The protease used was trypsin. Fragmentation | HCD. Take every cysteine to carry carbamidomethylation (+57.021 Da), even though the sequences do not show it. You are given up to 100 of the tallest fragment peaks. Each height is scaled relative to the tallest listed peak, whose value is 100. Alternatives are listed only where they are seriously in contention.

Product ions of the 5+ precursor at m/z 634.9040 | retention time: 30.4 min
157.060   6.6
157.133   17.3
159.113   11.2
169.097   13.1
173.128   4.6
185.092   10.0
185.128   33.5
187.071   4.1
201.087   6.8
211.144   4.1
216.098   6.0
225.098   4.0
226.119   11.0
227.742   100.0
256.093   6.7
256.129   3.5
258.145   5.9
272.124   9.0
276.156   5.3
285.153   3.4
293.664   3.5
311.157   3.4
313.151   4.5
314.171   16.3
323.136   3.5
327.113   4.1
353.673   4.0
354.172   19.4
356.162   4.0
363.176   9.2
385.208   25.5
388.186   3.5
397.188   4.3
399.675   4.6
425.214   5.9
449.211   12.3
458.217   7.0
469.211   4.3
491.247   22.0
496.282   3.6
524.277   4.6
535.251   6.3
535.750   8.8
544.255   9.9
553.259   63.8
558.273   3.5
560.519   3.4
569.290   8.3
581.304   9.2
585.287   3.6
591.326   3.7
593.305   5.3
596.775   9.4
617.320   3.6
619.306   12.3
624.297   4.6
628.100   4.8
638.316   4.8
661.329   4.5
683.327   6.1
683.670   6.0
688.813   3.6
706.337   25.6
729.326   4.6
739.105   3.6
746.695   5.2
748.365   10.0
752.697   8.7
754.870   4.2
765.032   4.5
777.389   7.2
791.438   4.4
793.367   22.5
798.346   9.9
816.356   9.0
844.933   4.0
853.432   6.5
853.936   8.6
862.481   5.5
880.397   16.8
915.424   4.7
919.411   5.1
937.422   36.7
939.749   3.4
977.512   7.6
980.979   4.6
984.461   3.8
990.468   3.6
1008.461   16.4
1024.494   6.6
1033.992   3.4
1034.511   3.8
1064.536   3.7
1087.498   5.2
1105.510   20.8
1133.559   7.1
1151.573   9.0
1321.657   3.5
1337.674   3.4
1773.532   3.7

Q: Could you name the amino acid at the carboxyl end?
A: K (lysine).

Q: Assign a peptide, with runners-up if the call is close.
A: LAEAPSCSVSISHVGPIADSSPAGSSSQSQEK, probability 99%

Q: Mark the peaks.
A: 157.133 -> a2+ | 169.097 -> internal AP | 185.092 -> internal PS | 185.128 -> b2+ | 187.071 -> internal AD | 201.087 -> internal AE | 211.144 -> internal PI | 216.098 -> internal SQ | 225.098 -> internal SH | 226.119 -> internal PAG | 256.129 -> internal APS | 258.145 -> y2-H2O+ | 272.124 -> internal AEA | 276.156 -> y2+ | 313.151 -> internal SPAG | 314.171 -> b3+ | 353.673 -> y6++ | 385.208 -> b4+ | 388.186 -> y7-H2O++ | 397.188 -> y7++ | 425.214 -> internal SISH | 469.211 -> y9++ | 491.247 -> y4+ | 544.255 -> y11-H2O++ | 553.259 -> y11++ | 569.290 -> b6+ | 596.775 -> y12++ | 619.306 -> y5+ | 706.337 -> y6+ | 729.326 -> b7+ | 748.365 -> b15++ | 752.697 -> y23+++ | 793.367 -> y7+ | 798.346 -> b8-H2O+ | 816.356 -> b8+ | 853.432 -> b17++ | 853.936 -> b17++ 13C | 880.397 -> y8+ | 915.424 -> b9+ | 919.411 -> y9-H2O+ | 937.422 -> y9+ | 980.979 -> b20-H2O++ | 1008.461 -> y10+ | 1024.494 -> b21-H2O++ | 1087.498 -> y11-H2O+ | 1105.510 -> y11+

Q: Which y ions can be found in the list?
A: y2, y4, y5, y6, y7, y8, y9, y10, y11, y12 and y23.

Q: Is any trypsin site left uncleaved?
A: No.